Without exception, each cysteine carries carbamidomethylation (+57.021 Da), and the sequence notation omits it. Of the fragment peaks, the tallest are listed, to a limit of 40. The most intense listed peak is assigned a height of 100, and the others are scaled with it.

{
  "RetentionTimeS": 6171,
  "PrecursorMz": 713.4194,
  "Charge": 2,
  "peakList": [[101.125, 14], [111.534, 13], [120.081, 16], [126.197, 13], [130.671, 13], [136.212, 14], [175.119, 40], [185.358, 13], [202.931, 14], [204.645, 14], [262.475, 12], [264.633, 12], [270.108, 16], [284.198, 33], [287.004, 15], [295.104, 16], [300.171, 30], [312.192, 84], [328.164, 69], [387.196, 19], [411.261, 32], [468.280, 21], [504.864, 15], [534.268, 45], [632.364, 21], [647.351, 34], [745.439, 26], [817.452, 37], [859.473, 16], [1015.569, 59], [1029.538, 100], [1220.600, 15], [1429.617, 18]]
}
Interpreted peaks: y6 at 632.364, y7 +L at 745.439, y8 +N at 859.473, y10 +GV at 1015.569, b3 +(fo)-LGL at 312.192, b4 +V at 411.261, b5 +G at 468.280, a3 at 284.198
Sequence: (fo)-LGLVGVNLTLDGVK, 40%
Neutral mass: 1424.824 Da

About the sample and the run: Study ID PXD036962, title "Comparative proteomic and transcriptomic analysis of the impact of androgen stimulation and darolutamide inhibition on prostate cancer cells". Organism: Homo sapiens. The proteins were cleaved with trypsin. MS instrument: Q Exactive Plus | fragmentation: HCD.